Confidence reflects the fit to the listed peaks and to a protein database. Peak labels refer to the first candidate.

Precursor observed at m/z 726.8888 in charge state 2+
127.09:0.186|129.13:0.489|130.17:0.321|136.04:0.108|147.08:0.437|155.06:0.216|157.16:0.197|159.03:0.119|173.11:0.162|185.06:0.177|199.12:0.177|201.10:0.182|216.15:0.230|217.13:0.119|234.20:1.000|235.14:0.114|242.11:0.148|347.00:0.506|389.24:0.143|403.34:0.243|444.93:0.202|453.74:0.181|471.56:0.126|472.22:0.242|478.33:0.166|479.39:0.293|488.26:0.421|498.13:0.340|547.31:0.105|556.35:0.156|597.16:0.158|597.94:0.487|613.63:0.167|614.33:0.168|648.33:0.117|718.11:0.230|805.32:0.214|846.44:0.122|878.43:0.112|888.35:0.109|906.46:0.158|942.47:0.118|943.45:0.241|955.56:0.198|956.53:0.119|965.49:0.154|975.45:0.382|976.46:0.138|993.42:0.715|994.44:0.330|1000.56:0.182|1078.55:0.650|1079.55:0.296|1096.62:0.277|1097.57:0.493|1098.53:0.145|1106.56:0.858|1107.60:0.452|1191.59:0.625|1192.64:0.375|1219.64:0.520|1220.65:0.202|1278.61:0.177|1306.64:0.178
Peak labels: 129.13 [y1-H2O]; 147.08 [y1]; 199.12 [a2]; 216.15 [y2-H2O]; 234.20 [y2]; 347.00 [y3 or b6++]; 403.34 [b7++]; 453.74 [b8++]; 478.33 [y9++]; 498.13 [b4]; 547.31 [y5]; 556.35 [y10++]; 648.33 [y6]; 718.11 [p-H2O++]; 805.32 [b7]; 878.43 [a8]; 888.35 [b8-H2O]; 906.46 [b8]; 955.56 [y9]; 956.53 [y9 M+1]; 975.45 [b9-H2O]; 976.46 [b9-H2O M+1]; 993.42 [b9]; 994.44 [b9 M+1]; 1106.56 [b10]; 1107.60 [b10 M+1]; 1219.64 [b11]; 1220.65 [b11 M+1]; 1278.61 [a12]; 1306.64 [b12]
Interpretation: (-17.03)-QDDRPPLTSLLSK, probability 0.99
Modified residues: cyclisation to pyroglutamate on the N-terminus
Formula: C63H105N17O22
Calculated mass: 1451.7620 Da
Precursor error: +0.7 ppm
Share of listed intensity explained: 53%
Cleavages seen: 8 of 12
Source protein: Cytoskeleton-associated protein 5 (Ckap5, A2AGT5)
Protein's organism: Mus musculus

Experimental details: Organism(s): Mus musculus. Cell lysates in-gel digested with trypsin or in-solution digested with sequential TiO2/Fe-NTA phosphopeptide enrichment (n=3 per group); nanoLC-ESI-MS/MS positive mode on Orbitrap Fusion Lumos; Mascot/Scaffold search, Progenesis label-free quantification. Conditions of this sample: material: endothelial cells. Recorded on Orbitrap Fusion Lumos. The fragment scans are low resolution (about ±0.5 m/z).